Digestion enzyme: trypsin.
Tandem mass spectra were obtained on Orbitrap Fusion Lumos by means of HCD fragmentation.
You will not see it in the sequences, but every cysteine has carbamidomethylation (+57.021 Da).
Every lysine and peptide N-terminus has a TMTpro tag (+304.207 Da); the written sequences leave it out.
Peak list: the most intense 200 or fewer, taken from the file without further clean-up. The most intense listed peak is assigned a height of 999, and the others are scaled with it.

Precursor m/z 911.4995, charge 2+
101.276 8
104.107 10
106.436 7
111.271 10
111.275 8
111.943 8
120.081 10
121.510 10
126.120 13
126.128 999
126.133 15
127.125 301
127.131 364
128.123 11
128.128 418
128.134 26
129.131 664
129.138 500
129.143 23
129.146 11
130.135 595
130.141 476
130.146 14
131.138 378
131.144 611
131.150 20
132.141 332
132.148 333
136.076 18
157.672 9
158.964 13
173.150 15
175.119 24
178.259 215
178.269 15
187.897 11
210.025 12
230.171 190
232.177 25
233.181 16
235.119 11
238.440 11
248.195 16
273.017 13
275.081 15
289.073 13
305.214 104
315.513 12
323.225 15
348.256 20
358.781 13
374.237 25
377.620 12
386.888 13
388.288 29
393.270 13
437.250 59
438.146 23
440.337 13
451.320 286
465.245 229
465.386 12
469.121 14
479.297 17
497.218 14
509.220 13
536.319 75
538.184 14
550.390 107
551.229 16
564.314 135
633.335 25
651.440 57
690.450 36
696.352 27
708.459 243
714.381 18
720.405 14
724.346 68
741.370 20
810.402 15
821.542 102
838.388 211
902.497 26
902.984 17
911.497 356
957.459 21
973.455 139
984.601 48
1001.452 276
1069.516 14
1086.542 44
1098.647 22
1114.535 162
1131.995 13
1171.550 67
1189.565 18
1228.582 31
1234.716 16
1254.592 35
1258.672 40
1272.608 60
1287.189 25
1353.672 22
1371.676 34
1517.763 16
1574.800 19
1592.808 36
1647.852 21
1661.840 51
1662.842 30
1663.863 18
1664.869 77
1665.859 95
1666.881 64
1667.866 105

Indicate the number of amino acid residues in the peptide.
10 amino acid residues.

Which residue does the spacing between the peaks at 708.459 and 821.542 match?
For a gap of 113.083, the match is leucine or isoleucine (L/I), with residue mass 113.084.

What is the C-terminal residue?
Residue: lysine (K).

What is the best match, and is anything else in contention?
CVCNYLGTVK
Confidence: 99%

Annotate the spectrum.
reporter ion 126.128, reporter ion 129.131, reporter ion 131.144, reporter ion 130.135, reporter ion 129.138, reporter ion 130.141, reporter ion 128.128, reporter ion 131.138, reporter ion 127.131, prec(2+) 911.497, reporter ion 132.148, reporter ion 132.141, reporter ion 127.125, y_1 451.320, b_5 1001.452, y_4 708.459, b_1 465.245, b_4 838.388, b_6 1114.535, a_5 973.455, b_2 564.314, y_2 550.390, whole tag 305.214, y_5 821.542, a_2 536.319, b_3 724.346, b_7 1171.550, b_8 1272.608, a_1 437.250, y_3 651.440, y_6 984.601, a_6 1086.542, y_8 1258.672, y_4-H2O 690.450, b_8-H2O 1254.592, b_9 1371.676, a_3 696.352, reporter ion 128.134, prec-H2O(2+) 902.497, internal CNY 438.146, reporter ion 129.143, y_7 1098.647, b_9-H2O 1353.672, reporter ion 131.150, imm(Y) 136.076, prec-NH3(2+) 902.984, internal CNYL 551.229, internal CN 275.081, reporter ion 126.133, reporter ion 130.146, reporter ion 126.120, reporter ion 128.123, reporter ion 129.146

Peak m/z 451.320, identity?
For m/z 451.320, the assignment is y_1: the last residue (K), charge 1+.

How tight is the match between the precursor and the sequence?
Theoretical m/z 911.4960; mass error +3.9 ppm.

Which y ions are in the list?
y1, y2, y3, y4, y5, y6, y7 and y8.

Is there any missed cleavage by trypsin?
The peptide contains none.